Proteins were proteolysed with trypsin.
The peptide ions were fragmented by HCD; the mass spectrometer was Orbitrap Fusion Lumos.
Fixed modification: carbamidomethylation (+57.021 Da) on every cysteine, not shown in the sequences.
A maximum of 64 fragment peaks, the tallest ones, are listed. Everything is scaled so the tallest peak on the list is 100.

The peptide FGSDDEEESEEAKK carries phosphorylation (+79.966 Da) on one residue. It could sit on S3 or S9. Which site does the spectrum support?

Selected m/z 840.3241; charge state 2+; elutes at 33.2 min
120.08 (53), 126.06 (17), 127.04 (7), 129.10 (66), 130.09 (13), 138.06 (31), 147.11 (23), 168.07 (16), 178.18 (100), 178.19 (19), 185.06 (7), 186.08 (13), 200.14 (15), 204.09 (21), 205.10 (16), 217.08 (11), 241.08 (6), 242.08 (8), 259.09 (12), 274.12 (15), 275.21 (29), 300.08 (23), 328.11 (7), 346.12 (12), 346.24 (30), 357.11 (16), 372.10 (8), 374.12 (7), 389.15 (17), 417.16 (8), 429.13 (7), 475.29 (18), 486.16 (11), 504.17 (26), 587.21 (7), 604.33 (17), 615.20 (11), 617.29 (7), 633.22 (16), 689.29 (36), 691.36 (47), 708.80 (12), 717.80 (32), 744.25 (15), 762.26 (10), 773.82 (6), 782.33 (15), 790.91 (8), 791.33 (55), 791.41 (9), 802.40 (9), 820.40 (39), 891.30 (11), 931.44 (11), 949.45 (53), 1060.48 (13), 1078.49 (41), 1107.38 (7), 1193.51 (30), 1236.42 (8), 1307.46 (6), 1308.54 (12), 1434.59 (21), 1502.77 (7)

It is on S3, making the peptide FGS[Phospho]DDEEESEEAKK. The ion evidence from y6 at 691.36, y8 at 949.45 and y9 at 1078.49 matches a modified S3 and not a modification on S9.

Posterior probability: 99%
What each peak is:
120.08: imm. F
129.10: y1-H2O
130.09: y1-NH3
147.11: y1
200.14: internal AK
205.10: b2
217.08: internal ES
241.08: internal EE-H2O
259.09: internal EE
274.12: b3-H3PO4
275.21: y2
328.11: internal EES-H2O
346.12: internal EES
346.24: y3
372.10: b3
374.12: internal DEE
389.15: b4-H3PO4
417.16: internal SEEA
475.29: y4
504.17: b5-H3PO4
604.33: y5
633.22: b6-H3PO4
689.29: y12-H3PO4²⁺
691.36: y6
717.80: y13-H3PO4²⁺
762.26: b7-H3PO4
791.33: prec-H3PO4²⁺
802.40: y7-H2O
820.40: y7
891.30: b8-H3PO4
931.44: y8-H2O
949.45: y8
1060.48: y9-H2O
1078.49: y9
1107.38: b10-H3PO4
1193.51: y10
1236.42: b11-H3PO4
1307.46: b12-H3PO4
1308.54: y11
1434.59: y13-H3PO4